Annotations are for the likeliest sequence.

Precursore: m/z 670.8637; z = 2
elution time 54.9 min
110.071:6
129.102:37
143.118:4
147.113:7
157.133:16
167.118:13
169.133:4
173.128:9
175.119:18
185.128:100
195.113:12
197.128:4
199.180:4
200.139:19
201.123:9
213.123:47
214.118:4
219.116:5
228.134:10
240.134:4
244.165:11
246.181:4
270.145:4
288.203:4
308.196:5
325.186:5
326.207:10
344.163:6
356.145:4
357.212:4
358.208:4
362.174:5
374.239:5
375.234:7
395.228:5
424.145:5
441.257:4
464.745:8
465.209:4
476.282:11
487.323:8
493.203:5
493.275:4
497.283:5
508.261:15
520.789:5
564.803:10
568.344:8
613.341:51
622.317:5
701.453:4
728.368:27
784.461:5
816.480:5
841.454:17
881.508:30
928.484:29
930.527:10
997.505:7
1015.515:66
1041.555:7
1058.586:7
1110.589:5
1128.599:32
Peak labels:
110.071	immonium H
173.128	internal LS-CO
175.119	y1
185.128	a2
195.113	b2-H2O
201.123	internal LS
213.123	b2
288.203	y2
308.196	b3-H2O
326.207	b3
358.208	y3-NH3
375.234	y3
395.228	b4-H2O
464.745	y8++
476.282	y4
508.261	y9++
564.803	y10++
613.341	y5
728.368	y6
841.454	y7
928.484	y8
997.505	y9-H2O
1015.515	y9
1110.589	y10-H2O
1128.599	y10
Proposed peptides: {"(+42.01)-GLLSSLDHTSIR": "very strong"}
Modified residues: acetylation on the N-terminus; Elemental formula: C57H97N17O20; Theoretical neutral mass: 1339.7096 Da; Precursor error: +2.4 ppm; Backbone bonds with an ion: 10 of 11; Species: Homo sapiens; Observed mass: 1339.713 Da; Order taken from the database: G1-L2

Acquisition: The sample was taken from Homo sapiens. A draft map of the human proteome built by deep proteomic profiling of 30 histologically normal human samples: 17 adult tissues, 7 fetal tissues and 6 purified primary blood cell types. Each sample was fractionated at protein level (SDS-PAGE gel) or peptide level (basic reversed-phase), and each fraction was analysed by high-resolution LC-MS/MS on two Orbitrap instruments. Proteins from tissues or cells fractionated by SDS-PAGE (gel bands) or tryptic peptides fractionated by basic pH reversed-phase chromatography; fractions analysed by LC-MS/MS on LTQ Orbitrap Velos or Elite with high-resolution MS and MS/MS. Recorded for this sample: clinical group: histologically normal; time: adult; material: heart; extract: SDS-PAGE gel protein fractionation; method: gel fractionation, LTQ Orbitrap Elite; fraction: 16. Proteolysis was carried out with trypsin. Precursors were fragmented using HCD.